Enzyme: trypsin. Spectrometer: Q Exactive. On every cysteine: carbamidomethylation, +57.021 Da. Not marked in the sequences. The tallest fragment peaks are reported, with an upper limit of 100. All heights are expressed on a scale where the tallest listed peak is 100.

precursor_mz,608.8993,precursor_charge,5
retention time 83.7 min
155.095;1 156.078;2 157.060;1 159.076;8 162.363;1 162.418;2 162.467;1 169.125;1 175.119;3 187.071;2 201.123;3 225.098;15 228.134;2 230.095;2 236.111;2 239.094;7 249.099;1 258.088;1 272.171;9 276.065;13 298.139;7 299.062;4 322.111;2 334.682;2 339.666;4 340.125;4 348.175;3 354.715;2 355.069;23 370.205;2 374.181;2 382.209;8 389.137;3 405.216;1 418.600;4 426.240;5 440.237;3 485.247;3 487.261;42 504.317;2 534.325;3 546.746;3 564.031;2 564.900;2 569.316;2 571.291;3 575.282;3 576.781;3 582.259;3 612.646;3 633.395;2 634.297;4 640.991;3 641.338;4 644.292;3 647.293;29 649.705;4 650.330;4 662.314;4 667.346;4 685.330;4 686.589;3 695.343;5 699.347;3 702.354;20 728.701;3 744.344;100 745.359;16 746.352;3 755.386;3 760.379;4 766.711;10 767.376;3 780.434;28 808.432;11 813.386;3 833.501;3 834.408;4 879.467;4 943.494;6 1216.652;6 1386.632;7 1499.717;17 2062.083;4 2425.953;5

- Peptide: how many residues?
  Number of residues: 27.

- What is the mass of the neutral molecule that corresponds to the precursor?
  3039.460 Da = 5 × (m/z − 1.00728).

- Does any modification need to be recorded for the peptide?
  No.

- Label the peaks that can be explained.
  {"159.076": "internal-AS", "175.119": "y1", "187.071": "internal-AD", "225.098": "b2", "230.095": "internal-PC-CO", "258.088": "internal-PC", "272.171": "y2", "322.111": "b3-H2O", "339.666": "b6-NH3++", "340.125": "b3", "348.175": "b6++", "440.237": "b8++", "485.247": "internal-HLFS", "487.261": "y4", "546.746": "y9++", "576.781": "b11++", "582.259": "b5", "612.646": "b17+++", "634.297": "b12++", "647.293": "y5", "650.330": "b18+++", "667.346": "a6", "695.343": "b6", "699.347": "b19+++", "744.344": "y6", "780.434": "a7", "808.432": "b7", "879.467": "b8"}

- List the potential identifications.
  SHDNKLLASADDFGKVHLFSNPCSQPR
Reliability: 99%
Other contenders: none

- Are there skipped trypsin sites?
  Number missed: 2, directly after K5 and K15.

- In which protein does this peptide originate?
  Echinoderm microtubule-associated protein-like 2 isoform X1 (LOC113114834, A0A6P6QZ19, Carassius auratus), residues 738 to 764.

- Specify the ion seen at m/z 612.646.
  For m/z 612.646, the assignment is b17+++: the first 17 residues (SHDNKLLASADDFGKVH), charge 3+.

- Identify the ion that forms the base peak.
  Ion: y6. m/z: 744.344. Corresponds to the last 6 residues (PCSQPR), charge 1+.